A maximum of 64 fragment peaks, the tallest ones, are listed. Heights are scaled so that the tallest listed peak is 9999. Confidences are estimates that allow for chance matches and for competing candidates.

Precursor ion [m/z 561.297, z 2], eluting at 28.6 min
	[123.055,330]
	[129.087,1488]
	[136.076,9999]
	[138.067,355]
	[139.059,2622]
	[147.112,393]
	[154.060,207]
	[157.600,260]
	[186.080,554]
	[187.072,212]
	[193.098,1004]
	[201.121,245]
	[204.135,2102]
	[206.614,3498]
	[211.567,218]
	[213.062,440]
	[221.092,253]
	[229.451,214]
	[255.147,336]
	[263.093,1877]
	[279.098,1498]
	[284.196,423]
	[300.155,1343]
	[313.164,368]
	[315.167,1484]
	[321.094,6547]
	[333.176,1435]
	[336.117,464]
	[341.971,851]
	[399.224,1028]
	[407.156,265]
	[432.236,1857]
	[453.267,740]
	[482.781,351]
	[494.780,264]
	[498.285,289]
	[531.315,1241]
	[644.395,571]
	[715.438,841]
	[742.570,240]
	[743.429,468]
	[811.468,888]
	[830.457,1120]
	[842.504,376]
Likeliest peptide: AGYDALVVEGK (toss-up) or AGYDAIVVEGK (toss-up)
Leucine and isoleucine cannot be told apart here.
Explained peaks (best match):
ion	m/z
y1	147.112
y2	204.135
y3	333.176
y5	531.315
y6	644.395
y7	715.438
y8	830.457
b4	407.156
y3-H2O	315.167
int. ALV	284.196
int. DAL	300.155
int. GYD	336.117
int. DALV	399.224
Imm-Y	136.076

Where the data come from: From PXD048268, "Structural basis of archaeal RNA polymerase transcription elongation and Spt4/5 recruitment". The specimen is from Pyrococcus furiosus. Conditions of this sample: strain: HisOnly; material: His-tag affinity eluate from cell lysate; genotype: plasmid expressing 6xHis-tag only; treatment: pulldown bait: His-tag only (control); time: 12 hours growth; medium: half-strength SME with yeast extract, peptone, pyruvate; setting: 95 °C, anaerobic. Proteins were proteolysed with trypsin. MS/MS acquired on Q Exactive HF.